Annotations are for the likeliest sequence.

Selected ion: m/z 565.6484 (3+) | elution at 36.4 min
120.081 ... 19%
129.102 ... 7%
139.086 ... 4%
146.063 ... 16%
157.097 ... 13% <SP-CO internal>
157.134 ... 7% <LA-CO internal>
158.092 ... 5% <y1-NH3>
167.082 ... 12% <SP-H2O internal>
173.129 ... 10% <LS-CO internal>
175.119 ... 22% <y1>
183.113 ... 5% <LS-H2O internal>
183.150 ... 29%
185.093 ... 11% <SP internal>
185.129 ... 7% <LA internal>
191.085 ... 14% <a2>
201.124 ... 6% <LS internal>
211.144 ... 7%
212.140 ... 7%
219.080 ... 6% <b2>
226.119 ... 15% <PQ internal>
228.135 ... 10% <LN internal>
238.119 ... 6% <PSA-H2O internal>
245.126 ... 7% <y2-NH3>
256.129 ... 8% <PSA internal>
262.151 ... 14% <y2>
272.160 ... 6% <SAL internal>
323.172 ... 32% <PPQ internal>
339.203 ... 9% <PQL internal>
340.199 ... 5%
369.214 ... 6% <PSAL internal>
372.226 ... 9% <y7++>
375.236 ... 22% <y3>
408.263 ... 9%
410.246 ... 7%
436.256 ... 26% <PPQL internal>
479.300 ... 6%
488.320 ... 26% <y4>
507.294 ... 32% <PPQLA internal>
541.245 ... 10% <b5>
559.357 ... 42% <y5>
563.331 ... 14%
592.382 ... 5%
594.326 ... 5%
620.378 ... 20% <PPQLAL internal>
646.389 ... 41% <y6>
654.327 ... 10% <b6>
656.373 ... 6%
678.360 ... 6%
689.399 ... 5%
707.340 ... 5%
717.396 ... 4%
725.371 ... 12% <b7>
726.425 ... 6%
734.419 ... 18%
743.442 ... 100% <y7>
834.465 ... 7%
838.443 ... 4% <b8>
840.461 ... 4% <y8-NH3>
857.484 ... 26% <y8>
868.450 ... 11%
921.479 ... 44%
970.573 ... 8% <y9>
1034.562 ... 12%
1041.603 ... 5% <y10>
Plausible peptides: {"MSPPQLALNPSALLSR": "99%"}
Chemical formula: C74H127N21O22S | Calculated monoisotopic mass: 1693.9185 Da | Share of listed intensity explained: 70% | Backbone bonds with an ion: 12 of 15 | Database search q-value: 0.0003 | Source protein: Fetuin-B (FETUB, Q9UGM5) | Organism: Homo sapiens | Observed mass: 1693.923 Da | Termini: one end was not made by the enzyme

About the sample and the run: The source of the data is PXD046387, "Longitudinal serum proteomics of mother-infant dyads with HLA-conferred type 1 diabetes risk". organism=Homo sapiens. Sample conditions: material: serum; clinical group: HLA-conferred type 1 diabetes risk; time: time of delivery. The digestion used trypsin. For these measurements the instrument was Q Exactive HF and fragmentation was done by HCD.